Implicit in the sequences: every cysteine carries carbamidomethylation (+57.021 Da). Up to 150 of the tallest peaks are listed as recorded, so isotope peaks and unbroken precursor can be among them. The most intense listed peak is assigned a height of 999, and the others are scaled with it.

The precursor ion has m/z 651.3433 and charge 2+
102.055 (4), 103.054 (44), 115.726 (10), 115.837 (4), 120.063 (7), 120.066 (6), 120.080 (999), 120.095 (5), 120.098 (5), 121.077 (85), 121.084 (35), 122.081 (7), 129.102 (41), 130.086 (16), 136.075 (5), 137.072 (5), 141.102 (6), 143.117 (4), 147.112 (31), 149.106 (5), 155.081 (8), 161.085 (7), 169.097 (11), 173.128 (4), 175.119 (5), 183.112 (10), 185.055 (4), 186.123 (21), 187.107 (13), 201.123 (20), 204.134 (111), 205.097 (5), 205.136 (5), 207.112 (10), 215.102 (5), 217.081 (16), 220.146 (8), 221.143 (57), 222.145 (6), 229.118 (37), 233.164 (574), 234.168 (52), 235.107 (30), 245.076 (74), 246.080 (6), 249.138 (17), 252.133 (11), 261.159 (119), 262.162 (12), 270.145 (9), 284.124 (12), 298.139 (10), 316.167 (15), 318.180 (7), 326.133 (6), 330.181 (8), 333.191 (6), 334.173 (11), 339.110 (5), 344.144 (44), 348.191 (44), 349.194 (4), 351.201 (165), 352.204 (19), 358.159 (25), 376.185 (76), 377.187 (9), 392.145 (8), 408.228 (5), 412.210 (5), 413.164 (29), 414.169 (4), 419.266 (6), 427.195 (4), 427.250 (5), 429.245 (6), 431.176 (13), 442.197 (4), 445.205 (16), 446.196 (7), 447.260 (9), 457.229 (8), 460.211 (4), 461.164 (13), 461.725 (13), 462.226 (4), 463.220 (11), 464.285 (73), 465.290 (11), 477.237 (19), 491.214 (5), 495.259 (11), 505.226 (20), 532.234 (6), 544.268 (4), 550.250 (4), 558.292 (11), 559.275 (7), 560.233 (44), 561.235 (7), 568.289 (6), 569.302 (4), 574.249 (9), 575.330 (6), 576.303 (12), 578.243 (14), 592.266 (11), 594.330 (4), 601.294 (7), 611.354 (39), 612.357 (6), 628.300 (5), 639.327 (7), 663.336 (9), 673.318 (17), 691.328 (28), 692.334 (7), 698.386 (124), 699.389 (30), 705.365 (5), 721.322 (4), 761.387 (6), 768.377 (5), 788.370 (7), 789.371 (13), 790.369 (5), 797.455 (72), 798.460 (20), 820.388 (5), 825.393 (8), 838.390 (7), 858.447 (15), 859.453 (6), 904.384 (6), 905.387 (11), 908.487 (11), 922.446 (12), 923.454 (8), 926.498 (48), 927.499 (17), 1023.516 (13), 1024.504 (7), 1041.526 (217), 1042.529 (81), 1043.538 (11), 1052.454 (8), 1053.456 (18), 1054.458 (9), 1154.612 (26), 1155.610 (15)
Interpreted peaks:
147.112  y1 +K
204.134  y2 +G
351.201  y3 +F
464.285  y4 +L
611.354  y5 +F
698.386  y6 +S
797.455  y7 +V
926.498  y8 +E
1041.526  y9 +D
1154.612  y10 +L
261.159  b2 +FL
376.185  b3 +D
505.226  b4 +E
691.328  b6 +VS
838.390  b7 +F
129.102  y1-H2O
130.086  y1-NH3
186.123  y2-H2O
187.107  y2-NH3
333.191  y3-H2O
334.173  y3-NH3
447.260  y4-NH3
594.330  y5-NH3
908.487  y8-H2O
1023.516  y9-H2O
1024.504  y9-NH3
673.318  b6-H2O
820.388  b7-H2O
233.164  a2
348.191  a3
663.336  a6
201.123  int(LD-CO)
205.097  int(FG)
207.112  int(SF-CO)
217.081  int(DE-CO)
229.118  int(LD)
235.107  int(SF)
245.076  int(DE)
318.180  int(LFG)
326.133  int(DEV-H2O)
344.144  int(DEV)
358.159  int(LDE)
408.228  int(FLF)
431.176  int(DEVS)
457.229  int(LDEV)
463.220  int(EVSF)
495.259  int(SFLF)
102.055  Imm-E
120.080  Imm-F
205.136  y2 M+1
234.168  a2 M+1
246.080  int(DE) M+1
262.162  b2 M+1
349.194  a3 M+1
352.204  y3 M+1
377.187  b3 M+1
465.290  y4 M+1
612.357  y5 M+1
692.334  b6 M+1
699.389  y6 M+1
798.460  y7 M+1
927.499  y8 M+1
1042.529  y9 M+1
1043.538  y9 M+2
1155.610  y10 M+1
Candidate sequences:
#1 FLDEVSFLFGK, 99%
Mods: none
Chemical formula: C64H92N12O17
Monoisotopic mass: 1300.6703 Da
Share of listed intensity explained: 80%
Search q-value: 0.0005
Residues whose order the peaks leave open: none

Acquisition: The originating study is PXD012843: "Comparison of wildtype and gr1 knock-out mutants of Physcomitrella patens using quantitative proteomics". Species of origin: Physcomitrium patens. Sample conditions: material: protonema; treatment: low light; mixed genotypes: wild type background (plastid roGFP2 sensor line) and gr1 knockout. Enzyme used for proteolysis: trypsin. These are HCD spectra acquired on Q Exactive.